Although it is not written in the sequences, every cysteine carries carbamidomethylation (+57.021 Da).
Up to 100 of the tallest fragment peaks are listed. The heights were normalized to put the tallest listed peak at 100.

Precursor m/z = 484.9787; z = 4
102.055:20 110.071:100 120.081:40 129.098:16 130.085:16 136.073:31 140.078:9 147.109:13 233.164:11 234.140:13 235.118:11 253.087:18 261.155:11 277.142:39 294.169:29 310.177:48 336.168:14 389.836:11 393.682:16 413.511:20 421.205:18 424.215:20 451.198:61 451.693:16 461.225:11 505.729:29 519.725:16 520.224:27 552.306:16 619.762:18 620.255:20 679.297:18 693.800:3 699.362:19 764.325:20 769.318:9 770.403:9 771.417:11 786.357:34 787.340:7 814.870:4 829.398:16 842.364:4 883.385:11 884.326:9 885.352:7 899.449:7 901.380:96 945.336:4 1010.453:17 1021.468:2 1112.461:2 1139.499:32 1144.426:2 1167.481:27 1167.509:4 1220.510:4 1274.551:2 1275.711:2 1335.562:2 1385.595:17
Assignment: HRFETDDHEAFIEYK
Match confidence: secure, 99%
Formula: C87H121N23O28; Theoretical neutral mass: 1935.8751 Da; Precursor error: +5.4 ppm; Matched intensity: 67%; Cleavages seen: 9 of 14; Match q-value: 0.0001; Observed mass: 1935.886 Da
Peak annotations: 102.055 E immonium; 110.071 H immonium; 120.081 F immonium; 130.085 y1-17; 136.073 Y immonium; 277.142 b2-17; 294.169 b2; 310.177 y2; 336.168 b5(2+); 389.836 b9(3+); 393.682 b6(2+); 413.511 b10(3+); 421.205 y3-18; 424.215 b3-17; 451.198 b7(2+); 519.725 b8(2+); 552.306 y4; 619.762 b10(2+); 699.362 y5; 769.318 b6-17; 770.403 y6; 786.357 b6; 883.385 b7-18; 899.449 y7; 901.380 b7; 1167.481 b9; 1220.510 b10-18; 1385.595 b11

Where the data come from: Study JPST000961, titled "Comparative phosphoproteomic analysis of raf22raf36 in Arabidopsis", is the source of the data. Species of origin: Arabidopsis thaliana. For digestion, trypsin was used. Acquisition instrument: TripleTOF 5600.